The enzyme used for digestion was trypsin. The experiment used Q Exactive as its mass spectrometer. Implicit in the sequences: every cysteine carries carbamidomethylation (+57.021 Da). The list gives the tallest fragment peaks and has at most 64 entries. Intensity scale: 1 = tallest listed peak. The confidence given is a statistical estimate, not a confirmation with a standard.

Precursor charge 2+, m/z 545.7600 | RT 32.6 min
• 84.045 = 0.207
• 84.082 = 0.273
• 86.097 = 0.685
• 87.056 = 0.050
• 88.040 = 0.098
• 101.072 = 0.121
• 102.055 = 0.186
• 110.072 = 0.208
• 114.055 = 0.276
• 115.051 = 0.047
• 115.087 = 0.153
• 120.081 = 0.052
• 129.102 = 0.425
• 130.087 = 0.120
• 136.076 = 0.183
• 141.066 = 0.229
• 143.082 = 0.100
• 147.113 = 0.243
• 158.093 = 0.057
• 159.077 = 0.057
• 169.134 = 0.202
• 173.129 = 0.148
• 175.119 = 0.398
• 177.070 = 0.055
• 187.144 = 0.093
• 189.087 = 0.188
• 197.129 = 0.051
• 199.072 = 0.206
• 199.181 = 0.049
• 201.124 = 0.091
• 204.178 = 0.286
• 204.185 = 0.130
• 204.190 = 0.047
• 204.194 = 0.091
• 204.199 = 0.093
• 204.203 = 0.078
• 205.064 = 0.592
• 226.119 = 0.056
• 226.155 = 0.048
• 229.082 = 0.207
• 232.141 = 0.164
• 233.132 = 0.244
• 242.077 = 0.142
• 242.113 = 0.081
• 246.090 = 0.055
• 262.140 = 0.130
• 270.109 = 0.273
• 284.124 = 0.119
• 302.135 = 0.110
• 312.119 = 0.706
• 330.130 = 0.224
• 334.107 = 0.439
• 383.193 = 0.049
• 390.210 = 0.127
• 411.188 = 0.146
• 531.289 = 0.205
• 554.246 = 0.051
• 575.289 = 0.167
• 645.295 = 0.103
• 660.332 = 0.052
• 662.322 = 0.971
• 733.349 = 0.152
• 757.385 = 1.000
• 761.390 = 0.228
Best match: (+42.01)-ADTVSNAGSAR [high]
Modified residues: acetylation on the N-terminus; Intensity explained: 30%; Bonds covered: 7 of 10; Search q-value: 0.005; Precursor neutral mass: 1089.505 Da; Order not fixed by the main ion series: N6-A7, G8-A10
Identified fragments:
175.119	y1
390.210	y4
575.289	y6
662.322	y7
761.390	y8
114.055	b1
229.082	b2
330.130	b3
158.093	y1-NH3
645.295	y7-NH3
312.119	b3-H2O
411.188	b4-H2O
302.135	a3
87.056	imm. N
88.040	imm. D